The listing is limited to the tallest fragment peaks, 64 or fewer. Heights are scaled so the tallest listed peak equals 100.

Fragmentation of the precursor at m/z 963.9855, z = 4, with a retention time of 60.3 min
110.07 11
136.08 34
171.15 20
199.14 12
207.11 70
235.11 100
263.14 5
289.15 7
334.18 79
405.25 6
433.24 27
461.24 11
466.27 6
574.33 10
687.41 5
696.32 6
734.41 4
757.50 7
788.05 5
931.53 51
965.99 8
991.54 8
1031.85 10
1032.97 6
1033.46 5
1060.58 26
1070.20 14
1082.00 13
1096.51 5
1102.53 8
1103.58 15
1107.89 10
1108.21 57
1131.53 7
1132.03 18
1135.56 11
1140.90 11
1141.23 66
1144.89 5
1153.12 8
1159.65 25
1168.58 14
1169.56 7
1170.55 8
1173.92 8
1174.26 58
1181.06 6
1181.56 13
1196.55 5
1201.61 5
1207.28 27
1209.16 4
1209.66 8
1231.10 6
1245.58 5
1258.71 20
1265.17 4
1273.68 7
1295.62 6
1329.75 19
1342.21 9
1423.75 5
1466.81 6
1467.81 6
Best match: AYVVVNDSC(+57.02)YHQLVSHWLNTHAVVEPFIIATNR (probable)
Modifications: carbamidomethylation on C9
Chemical formula: C175H262N48O49S
Theoretical neutral mass: 3851.9206 Da
Error: -2.0 ppm
Matched intensity: 55%
Order taken from the database: A1-Y2, N6-Q12, L13-T20, P26-F27, A30-R33
Peaks accounted for: y4 at 461.24, y5 +I at 574.33, y6 +I at 687.41, y8 +PF at 931.53, y8 2+ at 466.27, y9 +E at 1060.58, y10 +V at 1159.65, y11 +V at 1258.71, y12 +A at 1329.75, y13 +H at 1466.81, y21 2+ at 1209.16, y28 3+ at 1107.89, y29 3+ +V at 1140.90, y30 3+ +V at 1173.92, b2 +AY at 235.11, b3 +V at 334.18, b4 +V at 433.24, a2 at 207.11, a4 at 405.25, VV-CO internal at 171.15, VV internal at 199.14, YV internal at 263.14, Imm-H at 110.07, Imm-Y at 136.08, y21 2+ isotope at 1209.66, y13 isotope at 1467.81

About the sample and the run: Conditions of this sample: organism: Glycine max; material: soybean protein isolate; extract: alkaline extraction, acid precipitation, soluble at pH 7.2, ultrafiltration 3 kDa. Protein digestion was performed with trypsin. Instrument used: Orbitrap Exploris 480. Fragmentation used: HCD.